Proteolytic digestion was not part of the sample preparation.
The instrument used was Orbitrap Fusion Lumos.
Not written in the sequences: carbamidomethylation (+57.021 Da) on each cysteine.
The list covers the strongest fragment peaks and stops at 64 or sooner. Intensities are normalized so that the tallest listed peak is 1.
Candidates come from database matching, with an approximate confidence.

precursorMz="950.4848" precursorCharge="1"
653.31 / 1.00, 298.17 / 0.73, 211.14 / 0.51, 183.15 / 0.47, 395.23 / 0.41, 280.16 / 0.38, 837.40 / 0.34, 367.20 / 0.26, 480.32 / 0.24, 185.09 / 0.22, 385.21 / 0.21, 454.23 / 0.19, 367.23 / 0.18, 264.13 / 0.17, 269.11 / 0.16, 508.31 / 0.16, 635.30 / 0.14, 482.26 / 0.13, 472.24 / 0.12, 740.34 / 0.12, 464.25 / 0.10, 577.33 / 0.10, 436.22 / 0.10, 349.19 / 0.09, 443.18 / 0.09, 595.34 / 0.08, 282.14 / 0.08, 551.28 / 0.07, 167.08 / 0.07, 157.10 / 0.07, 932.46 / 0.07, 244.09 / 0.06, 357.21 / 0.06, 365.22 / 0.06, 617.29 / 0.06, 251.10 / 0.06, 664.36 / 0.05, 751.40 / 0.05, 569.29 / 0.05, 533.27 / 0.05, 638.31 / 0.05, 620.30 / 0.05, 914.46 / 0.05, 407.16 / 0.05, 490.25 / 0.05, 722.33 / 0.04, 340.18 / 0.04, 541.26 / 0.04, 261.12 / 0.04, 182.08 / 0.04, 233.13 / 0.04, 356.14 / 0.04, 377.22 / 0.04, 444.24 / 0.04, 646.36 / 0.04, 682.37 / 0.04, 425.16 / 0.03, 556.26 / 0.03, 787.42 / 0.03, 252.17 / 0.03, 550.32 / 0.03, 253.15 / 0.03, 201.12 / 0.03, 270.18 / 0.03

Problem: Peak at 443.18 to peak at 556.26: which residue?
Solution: Peak-to-peak difference 113.08; matches leucine or isoleucine (L/I), residue mass 113.08.

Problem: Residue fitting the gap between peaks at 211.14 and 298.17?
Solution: Gap: 87.03 | Match: serine (S) | Residue mass: 87.03

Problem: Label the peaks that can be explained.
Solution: 157.10 internal PS-CO, 167.08 internal PS-H2O, 182.08 y1, 183.15 a2, 185.09 internal PS, 201.12 internal LS, 211.14 b2, 251.10 y2-H2O, 264.13 internal PSP-H2O, 269.11 y2, 270.18 a3, 282.14 internal PSP, 298.17 b3, 356.14 y3, 367.23 a4, 377.22 b4-H2O, 385.21 internal SPLS, 395.23 b4, 425.16 y4-H2O, 443.18 y4, 472.24 internal PLSSS, 480.32 a5, 482.26 internal PSPLS, 508.31 b5, 556.26 y5, 569.29 internal PSPLSS, 577.33 b6-H2O, 595.34 b6, 635.30 y6-H2O, 653.31 y6, 664.36 b7-H2O, 682.37 b7, 722.33 y7-H2O, 740.34 y7, 751.40 b8-H2O, 837.40 y8, 932.46 parent-H2O

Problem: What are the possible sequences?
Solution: IPSPLSSSY, probability 0.99

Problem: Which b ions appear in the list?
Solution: b2, b3, b4, b5, b6 and b7.

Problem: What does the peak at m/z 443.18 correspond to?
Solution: The ion y4 gives the peak at m/z 443.18; it corresponds to the last 4 residues (SSSY), charge 1+.

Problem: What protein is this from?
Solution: Tubulin monoglutamylase TTLL4 (TTLL4, Q14679, Homo sapiens), residues 205 to 213.